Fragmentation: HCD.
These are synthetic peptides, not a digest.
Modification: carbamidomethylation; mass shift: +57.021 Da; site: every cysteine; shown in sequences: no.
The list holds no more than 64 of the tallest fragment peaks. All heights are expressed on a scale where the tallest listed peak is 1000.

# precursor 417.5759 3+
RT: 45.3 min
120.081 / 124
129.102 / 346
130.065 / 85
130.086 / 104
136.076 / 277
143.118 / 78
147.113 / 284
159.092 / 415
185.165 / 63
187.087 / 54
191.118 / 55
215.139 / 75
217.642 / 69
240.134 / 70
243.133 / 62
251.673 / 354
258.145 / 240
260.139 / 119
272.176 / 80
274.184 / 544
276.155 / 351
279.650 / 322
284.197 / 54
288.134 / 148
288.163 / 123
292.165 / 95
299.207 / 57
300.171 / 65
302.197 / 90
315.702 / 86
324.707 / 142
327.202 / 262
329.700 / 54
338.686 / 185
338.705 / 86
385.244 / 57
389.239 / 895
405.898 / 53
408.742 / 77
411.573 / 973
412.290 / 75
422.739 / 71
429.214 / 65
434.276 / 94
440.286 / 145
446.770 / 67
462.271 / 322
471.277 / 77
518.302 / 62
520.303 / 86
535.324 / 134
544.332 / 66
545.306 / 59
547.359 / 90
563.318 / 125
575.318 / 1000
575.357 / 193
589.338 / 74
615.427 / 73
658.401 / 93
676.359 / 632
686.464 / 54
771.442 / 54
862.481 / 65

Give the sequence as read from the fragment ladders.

Converting the precursor at m/z 417.5759 (3+) to neutral mass gives 1249.706 Da.

The y series is read from the C-terminus and starts from water plus a proton (19.018):
y1 147.113: +128.095 = K
y2 276.155: +129.042 = E
y3 389.239: +113.084 = L/I
y4 575.318: +186.079 = W
y5 676.359: +101.041 = T
Remaining mass between the last y ion and MH+: 574.35 = a gap, left open

b ladder (N-terminus first), start = proton (1.007):
b2 292.165: +291.158 = a gap that could be K + Y
b4 462.271: +170.106 = a gap that could be A + V, or G + L/I
b5 575.357: +113.086 = L/I
b7 862.481: +287.124 = a gap that could be M + R, or T + W
From the final b ion to the whole peptide (MH+ minus water): 370.22 = a gap, left open

Reading, N- to C-terminus: [gap 291.158][gap 170.106]LTWLEK (unresolved stretches are given as masses). L is written for L/I.

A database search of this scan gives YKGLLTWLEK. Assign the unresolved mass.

291.158: YK, 291.158 by calculation
170.106: GL, 170.106 by calculation
The whole peptide comes to 1249.707 Da, against 1249.706 measured.

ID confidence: very strong
Matched peaks:
129.10  y1-H2O+
130.09  y1-NH3+
136.08  imm. Y
147.11  y1+
159.09  imm. W
215.14  int LT
243.13  int LE
258.15  y2-H2O+
260.14  int TW-CO
272.18  int WL-CO
276.16  y2+
279.65  y4-NH3++
284.20  int GLL
288.13  int TW
288.16  y4++
292.17  b2+
299.21  int KGL
300.17  int WL
329.70  b6-H2O++
338.69  y5++
338.71  b6++
385.24  int GLLT
389.24  y3+
411.57  precursor-H2O+++
412.29  int KGLL
422.74  b7-H2O++
429.21  int WLE
434.28  a4+
462.27  b4+
471.28  y8-H2O++
535.32  y9-H2O++
544.33  y9++
547.36  a5+
575.32  y4+
575.36  b5+
676.36  y5+
771.44  y6-H2O+
862.48  b7+